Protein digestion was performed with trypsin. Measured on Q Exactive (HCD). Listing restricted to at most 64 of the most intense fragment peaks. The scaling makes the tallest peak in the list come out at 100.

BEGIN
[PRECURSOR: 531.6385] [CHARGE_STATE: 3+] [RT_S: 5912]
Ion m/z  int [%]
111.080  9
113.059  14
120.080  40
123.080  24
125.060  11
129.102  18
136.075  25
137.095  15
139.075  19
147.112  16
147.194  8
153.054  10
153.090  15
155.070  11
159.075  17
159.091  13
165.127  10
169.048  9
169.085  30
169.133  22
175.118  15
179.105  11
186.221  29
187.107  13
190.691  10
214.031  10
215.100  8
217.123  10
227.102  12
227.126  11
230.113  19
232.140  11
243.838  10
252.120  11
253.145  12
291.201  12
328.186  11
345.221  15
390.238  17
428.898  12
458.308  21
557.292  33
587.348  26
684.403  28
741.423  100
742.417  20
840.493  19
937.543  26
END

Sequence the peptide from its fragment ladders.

The precursor is at m/z 531.6385, its charge is 3+, and its neutral mass is 1591.894 Da.

The y-ion series, read from the C-terminus, with a start of 19.018 (water plus a proton):
y1 175.118: +156.100 = R
y2 232.140: +57.022 = G
y3 345.221: +113.081 = L/I
y4 458.308: +113.087 = L/I
y5 587.348: +129.040 = E
y6 684.403: +97.055 = P
y7 741.423: +57.020 = G
y8 840.493: +99.070 = V
y9 937.543: +97.050 = P
Taking the last y ion from MH+ leaves 655.36 = a gap, left open

Starting from a proton (1.007), the b series reads from the N-terminus:
b2 159.075: +158.068 = a gap that may be A + S, or G + T (this step gives no order)
b3 230.113: +71.038 = A
b 557.292: +327.179 = a gap, left open

b 557.292 plus y 937.543 differs from the neutral mass plus two protons by 99.07 = V

Reading, N- to C-terminus: (158.068 Da)A(327.179 Da)VPVGPELLGR (unresolved stretches are given as masses). L is written for L/I.

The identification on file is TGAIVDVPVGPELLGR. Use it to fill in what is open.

- TG: calculated 158.069, observed 158.068
- IVD: calculated 327.179, observed 327.179
Whole peptide: calculated 1591.893 Da, measured 1591.894.

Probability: 0.99
Peak annotations:
b2 159.075
y1 175.118
b3 230.113
y2 232.140
int. IVD 328.186
y3 345.221
y4 458.308
b6 557.292
y5 587.348
y6 684.403
y7 741.423
y8 840.493
y9 937.543